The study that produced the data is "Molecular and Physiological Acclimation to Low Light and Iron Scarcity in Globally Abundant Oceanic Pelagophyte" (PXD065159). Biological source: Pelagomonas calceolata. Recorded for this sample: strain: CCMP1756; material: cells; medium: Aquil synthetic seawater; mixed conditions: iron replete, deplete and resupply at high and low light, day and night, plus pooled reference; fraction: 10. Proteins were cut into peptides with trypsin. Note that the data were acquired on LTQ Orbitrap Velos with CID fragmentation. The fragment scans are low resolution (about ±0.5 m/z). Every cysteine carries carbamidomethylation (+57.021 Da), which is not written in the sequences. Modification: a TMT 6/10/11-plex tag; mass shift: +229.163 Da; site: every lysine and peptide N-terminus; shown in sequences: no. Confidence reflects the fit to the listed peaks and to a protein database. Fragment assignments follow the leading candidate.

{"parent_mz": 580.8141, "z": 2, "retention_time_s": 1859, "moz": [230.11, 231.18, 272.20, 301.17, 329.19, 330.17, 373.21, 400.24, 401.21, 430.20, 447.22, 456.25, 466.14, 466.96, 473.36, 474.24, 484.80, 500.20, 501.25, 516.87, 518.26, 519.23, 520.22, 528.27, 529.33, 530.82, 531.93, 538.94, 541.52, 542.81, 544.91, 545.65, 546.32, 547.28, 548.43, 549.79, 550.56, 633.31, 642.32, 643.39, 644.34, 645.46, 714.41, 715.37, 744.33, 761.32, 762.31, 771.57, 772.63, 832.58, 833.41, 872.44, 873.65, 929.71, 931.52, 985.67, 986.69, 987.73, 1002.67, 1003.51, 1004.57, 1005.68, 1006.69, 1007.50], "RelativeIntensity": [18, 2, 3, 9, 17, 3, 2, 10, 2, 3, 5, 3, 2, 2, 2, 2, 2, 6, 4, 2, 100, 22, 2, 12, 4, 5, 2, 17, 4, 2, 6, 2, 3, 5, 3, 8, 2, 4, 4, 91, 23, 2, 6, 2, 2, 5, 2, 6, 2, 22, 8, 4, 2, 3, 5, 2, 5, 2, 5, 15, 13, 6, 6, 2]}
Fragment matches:
272.20	y3-NH3
301.17	a1
329.19	b1
373.21	y4-NH3
400.24	b2
401.21	b2+i
430.20	y5-NH3
447.22	y5
518.26	y6
519.23	y6+i
528.27	b3
529.33	b3+i
633.31	y7
643.39	b4
644.34	b4+i
714.41	b5
715.37	b5+i
744.33	y8-NH3
761.32	y8
762.31	y8+i
832.58	y9
833.41	y9+i
872.44	b7
Possible peptides:
1. VAQDAGTGGR | 99%
PTMs: only the fixed ones | Molecular formula: C44[13C]4H82N15[15N]O17 | Theoretical neutral mass: 1159.6148 Da | Mass error: -1.0 ppm | Intensity explained: 65% | Cleavages seen: 6 of 9 | Protein match: Rad50/SbcC-type AAA domain-containing protein (PECAL_1P04040, A0A8J2S5K6) | Protein's organism: Pelagomonas calceolata | Order not shown by the fragments: G6-T7, G8-R10